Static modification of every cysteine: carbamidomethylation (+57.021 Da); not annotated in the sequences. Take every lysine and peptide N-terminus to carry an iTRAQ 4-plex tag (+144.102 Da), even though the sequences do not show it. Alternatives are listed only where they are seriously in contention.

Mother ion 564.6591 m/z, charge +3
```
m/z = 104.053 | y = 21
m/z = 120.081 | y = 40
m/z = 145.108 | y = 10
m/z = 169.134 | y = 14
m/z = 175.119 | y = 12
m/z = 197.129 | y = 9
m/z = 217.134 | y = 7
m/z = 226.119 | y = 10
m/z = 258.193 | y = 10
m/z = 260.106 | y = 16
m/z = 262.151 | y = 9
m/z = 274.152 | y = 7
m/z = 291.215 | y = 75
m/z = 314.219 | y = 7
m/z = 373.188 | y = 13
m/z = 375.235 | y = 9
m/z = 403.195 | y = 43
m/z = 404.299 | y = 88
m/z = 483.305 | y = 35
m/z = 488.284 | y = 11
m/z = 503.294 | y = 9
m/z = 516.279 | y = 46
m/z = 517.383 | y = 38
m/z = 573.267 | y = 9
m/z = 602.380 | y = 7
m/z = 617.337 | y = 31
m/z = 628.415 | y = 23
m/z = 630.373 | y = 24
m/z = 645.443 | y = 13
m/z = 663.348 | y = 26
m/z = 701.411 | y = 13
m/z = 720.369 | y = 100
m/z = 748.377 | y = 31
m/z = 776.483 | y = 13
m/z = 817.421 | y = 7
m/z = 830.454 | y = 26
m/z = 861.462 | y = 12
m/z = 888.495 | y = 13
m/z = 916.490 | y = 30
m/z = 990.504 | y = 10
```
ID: EEIFGPVMQILK (0.99)
Modified residues: only the fixed ones
Calculated mass: 1690.9571 Da
Matched intensity: 71%
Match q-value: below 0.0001
Protein's organism: Mus musculus
Neutral mass: 1690.955 Da
Assigned peaks: 291.215 = y1 | 404.299 = y2 | 517.383 = y3 | 645.443 = y4 | 776.483 = y5 | 274.152 = b1 | 403.195 = b2 | 516.279 = b3 | 663.348 = b4 | 720.369 = b5 | 817.421 = b6 | 916.490 = b7 | 628.415 = y4-NH3 | 488.284 = a3 | 888.495 = a7 | 169.134 = int(PV-CO) | 197.129 = int(PV) | 260.106 = int(MQ) | 373.188 = int(MQI) | 104.053 = imm(M) | 120.081 = imm(F) | 145.108 = intact tag

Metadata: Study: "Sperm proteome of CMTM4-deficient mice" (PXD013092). The biological source of the sample is Mus musculus. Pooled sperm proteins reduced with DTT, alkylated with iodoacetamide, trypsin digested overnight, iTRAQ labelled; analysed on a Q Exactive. The sample: material: sperm; itraq mix: Cmtm4 knockout and wild type. Peptides were produced with trypsin as the protease. Run on Q Exactive.